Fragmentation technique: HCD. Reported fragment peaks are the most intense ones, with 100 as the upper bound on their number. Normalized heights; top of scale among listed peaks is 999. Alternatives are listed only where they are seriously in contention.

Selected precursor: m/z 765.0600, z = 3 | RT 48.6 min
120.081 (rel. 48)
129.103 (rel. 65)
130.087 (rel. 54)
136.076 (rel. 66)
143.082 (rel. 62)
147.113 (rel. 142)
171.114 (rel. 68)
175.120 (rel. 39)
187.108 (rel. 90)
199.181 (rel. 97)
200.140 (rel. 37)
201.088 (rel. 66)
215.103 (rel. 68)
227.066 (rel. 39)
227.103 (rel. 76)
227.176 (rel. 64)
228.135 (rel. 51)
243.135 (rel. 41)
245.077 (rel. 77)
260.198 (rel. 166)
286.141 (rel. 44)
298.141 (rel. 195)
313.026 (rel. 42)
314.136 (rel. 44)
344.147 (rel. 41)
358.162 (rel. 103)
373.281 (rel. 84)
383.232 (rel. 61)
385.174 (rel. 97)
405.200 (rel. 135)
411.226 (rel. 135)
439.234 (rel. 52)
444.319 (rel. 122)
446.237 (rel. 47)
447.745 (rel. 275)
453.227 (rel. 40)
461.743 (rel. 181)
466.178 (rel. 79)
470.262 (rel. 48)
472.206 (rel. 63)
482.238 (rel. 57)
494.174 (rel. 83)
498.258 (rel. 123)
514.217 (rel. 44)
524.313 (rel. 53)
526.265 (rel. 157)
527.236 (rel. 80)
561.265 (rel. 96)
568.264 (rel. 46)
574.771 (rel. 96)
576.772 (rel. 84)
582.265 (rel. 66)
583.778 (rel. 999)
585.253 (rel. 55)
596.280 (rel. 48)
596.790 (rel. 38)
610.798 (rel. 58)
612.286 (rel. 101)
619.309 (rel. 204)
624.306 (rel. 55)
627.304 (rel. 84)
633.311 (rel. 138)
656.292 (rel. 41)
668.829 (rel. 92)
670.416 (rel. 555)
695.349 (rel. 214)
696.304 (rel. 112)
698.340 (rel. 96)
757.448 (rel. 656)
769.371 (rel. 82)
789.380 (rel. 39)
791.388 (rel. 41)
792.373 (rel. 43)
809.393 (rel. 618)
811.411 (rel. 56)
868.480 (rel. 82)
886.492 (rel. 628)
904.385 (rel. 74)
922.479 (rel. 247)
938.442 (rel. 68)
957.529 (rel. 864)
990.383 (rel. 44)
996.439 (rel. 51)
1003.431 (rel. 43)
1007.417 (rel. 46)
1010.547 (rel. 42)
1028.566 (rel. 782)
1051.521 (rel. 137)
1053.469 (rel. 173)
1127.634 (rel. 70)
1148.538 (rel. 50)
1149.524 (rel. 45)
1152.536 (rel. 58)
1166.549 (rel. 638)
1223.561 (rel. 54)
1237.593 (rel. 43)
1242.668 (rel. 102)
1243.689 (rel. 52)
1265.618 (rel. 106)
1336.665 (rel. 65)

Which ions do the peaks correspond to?
147.113 is y1 +K, 260.198 is y2 +I, 373.281 is y3 +I, 444.319 is y4 +A, 670.416 is y6 +PE, 757.448 is y7 +S, 886.492 is y8 +E, 957.529 is y9 +A, 1028.566 is y10 +A, 1127.634 is y11 +V, 1242.668 is y12 +D, 171.114 is b2 +IG, 482.238 is b5 +SSH, 596.280 is b7 +GG, 695.349 is b8 +V, 809.393 is b9 +N, 405.200 is b9++, 922.479 is b10 +I, 461.743 is b10++, 1051.521 is b11 +E, 526.265 is b11++, 1166.549 is b12 +D, 583.778 is b12++, 1265.618 is b13 +V, 633.311 is b13++, 1336.665 is b14 +A, 668.829 is b14++, 129.103 is y1-H2O, 130.087 is y1-NH3, 868.480 is y8-H2O, 470.262 is y9-H2O++, 1010.547 is y10-H2O, 791.388 is b9-H2O, 792.373 is b9-NH3, 453.227 is b10-NH3++, 1148.538 is b12-H2O, 1149.524 is b12-NH3, 574.771 is b12-H2O++, 624.306 is b13-H2O++, 143.082 is AA internal, 187.108 is DV-CO internal, 199.181 is II-CO internal, 200.140 is NI-CO internal, 201.088 is AE internal, 215.103 is DV internal, 227.066 is ED-H2O internal, 227.103 is PE internal, 227.176 is II internal, 228.135 is NI internal, 243.135 is IE internal, 245.077 is ED internal, 286.141 is DVA internal, 298.141 is PEA internal, 314.136 is ESP internal, 344.147 is EDV internal, 358.162 is IED internal, 385.174 is AESP internal, 411.226 is PEAI internal, 472.206 is NIED internal, 524.313 is PEAII internal

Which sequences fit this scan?
1. IGSSHGGVNIEDVAAESPEAIIK	high